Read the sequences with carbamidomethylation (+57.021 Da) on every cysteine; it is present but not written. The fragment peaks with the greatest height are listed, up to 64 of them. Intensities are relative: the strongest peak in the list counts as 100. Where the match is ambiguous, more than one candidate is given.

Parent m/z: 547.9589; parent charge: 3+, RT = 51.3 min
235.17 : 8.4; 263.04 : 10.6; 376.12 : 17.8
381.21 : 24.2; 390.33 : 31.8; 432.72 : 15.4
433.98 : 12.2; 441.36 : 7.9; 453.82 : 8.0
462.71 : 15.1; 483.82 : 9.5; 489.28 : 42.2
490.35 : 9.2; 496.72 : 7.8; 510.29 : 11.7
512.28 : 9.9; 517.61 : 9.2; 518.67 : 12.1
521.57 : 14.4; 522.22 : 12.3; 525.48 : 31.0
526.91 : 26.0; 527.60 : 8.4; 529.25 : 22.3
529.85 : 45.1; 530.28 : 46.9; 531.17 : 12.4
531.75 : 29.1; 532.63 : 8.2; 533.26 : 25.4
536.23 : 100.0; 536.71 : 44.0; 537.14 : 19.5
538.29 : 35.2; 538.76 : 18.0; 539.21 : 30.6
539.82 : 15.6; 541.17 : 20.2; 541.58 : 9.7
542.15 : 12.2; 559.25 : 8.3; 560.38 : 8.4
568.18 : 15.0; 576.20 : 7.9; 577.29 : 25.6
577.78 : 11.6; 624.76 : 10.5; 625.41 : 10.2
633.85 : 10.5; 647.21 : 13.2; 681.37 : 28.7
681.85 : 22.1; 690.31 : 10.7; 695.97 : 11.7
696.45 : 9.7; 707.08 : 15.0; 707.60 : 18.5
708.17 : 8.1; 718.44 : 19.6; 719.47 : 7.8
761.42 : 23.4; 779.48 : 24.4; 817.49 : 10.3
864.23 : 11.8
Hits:
- VYILTQYNSASLNR: confident, 99%
Modified residues: none
Monoisotopic mass: 1640.8522 Da
Matched intensity: 19%
Bond coverage: 6 of 13
Precursor neutral mass: 1640.855 Da
Order taken from the database: V1-Y2, L4-T5, N8-S9, A10-R14
Peak assignments:
- 560.38: y5
- 761.42: y7
- 381.21: y7++
- 462.71: y8++
- 526.91: y9++
- 633.85: y11++
- 263.04: b2
- 718.44: b6
- 441.36: b7++
- 235.17: a2
- 489.28: y4 or b4
- 577.29: y10++ or b10++
- 719.47: b6 isotope

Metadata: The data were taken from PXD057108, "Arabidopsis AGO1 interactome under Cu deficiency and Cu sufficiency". The sample was sourced from Arabidopsis thaliana. Conditions of this sample: strain: Col-0; material: seedlings; time: 12 days growth; extract: Strep-Tactin affinity purification of TST-AGO1 complexes. Cleaved with trypsin. Run on Orbitrap Fusion, fragmented with CID. Fragment tolerance: 0.5 m/z.